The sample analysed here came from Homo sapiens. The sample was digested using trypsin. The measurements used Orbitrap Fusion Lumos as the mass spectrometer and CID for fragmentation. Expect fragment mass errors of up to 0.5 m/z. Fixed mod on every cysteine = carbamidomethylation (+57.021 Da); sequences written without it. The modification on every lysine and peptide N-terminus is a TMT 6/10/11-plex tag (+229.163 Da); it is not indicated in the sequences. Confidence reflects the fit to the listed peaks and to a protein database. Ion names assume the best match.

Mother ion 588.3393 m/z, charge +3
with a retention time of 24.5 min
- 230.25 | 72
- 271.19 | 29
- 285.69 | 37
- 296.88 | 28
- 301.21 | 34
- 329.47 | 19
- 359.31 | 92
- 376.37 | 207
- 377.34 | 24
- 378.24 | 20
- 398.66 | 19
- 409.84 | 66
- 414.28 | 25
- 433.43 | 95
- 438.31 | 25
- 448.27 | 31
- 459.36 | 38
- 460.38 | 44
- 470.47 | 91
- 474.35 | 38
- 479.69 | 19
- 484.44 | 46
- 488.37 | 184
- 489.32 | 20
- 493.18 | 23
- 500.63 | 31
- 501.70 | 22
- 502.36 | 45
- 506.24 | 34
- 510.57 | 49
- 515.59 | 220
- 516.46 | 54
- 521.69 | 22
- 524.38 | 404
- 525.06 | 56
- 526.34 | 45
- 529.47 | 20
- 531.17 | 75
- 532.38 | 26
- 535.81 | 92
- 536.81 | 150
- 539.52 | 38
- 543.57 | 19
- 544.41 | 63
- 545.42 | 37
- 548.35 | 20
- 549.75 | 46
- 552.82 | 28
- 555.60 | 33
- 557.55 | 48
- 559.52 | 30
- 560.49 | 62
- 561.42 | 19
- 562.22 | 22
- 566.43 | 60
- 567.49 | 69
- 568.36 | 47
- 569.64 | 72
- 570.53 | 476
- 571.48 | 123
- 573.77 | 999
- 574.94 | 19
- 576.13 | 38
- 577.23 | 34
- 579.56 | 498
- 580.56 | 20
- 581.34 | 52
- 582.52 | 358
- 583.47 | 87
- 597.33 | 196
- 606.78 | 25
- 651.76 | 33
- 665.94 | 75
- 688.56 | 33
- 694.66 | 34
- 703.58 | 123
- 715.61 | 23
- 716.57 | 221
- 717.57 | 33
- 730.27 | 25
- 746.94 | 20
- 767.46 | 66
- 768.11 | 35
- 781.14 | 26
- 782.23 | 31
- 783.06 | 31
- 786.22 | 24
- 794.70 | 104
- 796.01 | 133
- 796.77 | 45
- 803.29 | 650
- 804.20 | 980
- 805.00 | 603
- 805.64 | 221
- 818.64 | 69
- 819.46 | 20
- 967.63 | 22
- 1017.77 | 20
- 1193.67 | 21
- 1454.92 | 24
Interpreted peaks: no assignments
Proposed peptide: none found